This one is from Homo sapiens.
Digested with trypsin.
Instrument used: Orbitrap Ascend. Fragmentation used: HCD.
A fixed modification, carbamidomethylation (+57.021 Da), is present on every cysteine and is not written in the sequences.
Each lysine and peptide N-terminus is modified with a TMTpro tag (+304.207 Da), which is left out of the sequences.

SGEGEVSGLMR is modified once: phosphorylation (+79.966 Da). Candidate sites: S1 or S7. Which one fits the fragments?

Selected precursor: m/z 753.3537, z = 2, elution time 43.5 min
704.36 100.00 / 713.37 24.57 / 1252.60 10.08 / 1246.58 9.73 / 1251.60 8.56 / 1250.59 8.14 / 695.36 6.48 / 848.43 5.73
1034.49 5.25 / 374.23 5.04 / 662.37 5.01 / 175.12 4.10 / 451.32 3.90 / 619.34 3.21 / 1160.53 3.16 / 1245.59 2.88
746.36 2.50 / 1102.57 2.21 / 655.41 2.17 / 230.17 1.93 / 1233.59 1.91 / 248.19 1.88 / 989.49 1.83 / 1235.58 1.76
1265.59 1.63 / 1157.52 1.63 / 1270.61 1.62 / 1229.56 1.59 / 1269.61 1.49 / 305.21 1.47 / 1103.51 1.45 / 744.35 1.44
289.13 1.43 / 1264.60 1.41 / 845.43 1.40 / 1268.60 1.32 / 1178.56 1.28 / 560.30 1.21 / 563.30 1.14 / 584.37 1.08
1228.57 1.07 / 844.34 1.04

The modification is on S1: S(ph)GEGEVSGLMR. When tested against y6 at 662.37, y8 at 848.43 and y10 at 1034.49, the placement at S1 holds and the placement at S7 does not.

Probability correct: 0.99
Assignments: 175.12 = y1, 563.30 = y5, 662.37 = y6, 848.43 = y8, 1034.49 = y10, 844.34 = b5, 289.13 = y2-NH3, 560.30 = b3-H3PO4, 746.36 = b5-H3PO4, 845.43 = b6-H3PO4, 989.49 = b8-H3PO4, 1102.57 = b9-H3PO4, 704.36 = p-H3PO4²⁺, 744.35 = p-H2O²⁺, 305.21 = cleaved tag